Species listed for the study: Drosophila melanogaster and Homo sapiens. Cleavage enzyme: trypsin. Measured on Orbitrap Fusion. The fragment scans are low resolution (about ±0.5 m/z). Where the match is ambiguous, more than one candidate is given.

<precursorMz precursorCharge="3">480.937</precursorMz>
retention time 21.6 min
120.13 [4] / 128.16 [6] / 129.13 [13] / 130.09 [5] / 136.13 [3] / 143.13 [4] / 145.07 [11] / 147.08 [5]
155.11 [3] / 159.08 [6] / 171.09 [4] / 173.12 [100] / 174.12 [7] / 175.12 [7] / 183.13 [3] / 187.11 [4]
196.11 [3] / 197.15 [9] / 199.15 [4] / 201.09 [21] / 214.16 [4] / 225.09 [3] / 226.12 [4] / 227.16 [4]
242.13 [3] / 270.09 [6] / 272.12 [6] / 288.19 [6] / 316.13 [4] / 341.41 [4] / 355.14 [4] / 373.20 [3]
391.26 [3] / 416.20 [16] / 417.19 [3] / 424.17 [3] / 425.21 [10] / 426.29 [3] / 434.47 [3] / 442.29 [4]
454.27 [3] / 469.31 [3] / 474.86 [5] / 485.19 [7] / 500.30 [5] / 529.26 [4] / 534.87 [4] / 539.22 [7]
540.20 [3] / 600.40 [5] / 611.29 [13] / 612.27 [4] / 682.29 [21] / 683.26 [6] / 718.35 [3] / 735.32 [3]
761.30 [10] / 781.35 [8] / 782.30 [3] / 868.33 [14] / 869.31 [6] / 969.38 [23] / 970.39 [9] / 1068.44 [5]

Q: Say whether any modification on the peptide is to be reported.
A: The answer is no.

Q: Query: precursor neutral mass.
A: 1439.789 Da, obtained as 3 × (m/z − 1.00728).

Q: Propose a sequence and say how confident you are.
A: TVTAVTSVAWHLR (prob. 0.99)

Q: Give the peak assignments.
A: 175.12 y1, 288.19 y2, 145.07 y2(2+), 425.21 y3, 611.29 y4, 682.29 y5, 781.35 y6, 391.26 y6(2+), 868.33 y7, 969.38 y8, 485.19 y8(2+), 534.87 y9(2+), 201.09 b2, 373.20 b4, 416.20 b9(2+), 183.13 b2-H2O, 355.14 b4-H2O, 454.27 b5-H2O, 173.12 a2, 159.08 immonium W, 426.29 y3+i, 612.27 y4+i, 683.26 y5+i, 782.30 y6+i, 869.31 y7+i, 970.39 y8+i

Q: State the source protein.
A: Uncharacterized protein, isoform B (Dmel\CG10600, B7YZX6, Drosophila melanogaster), residues 869 to 881.

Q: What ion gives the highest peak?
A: The peak at m/z 173.12 belongs to a2, i.e. the first 2 residues (TV), charge 1+, minus CO.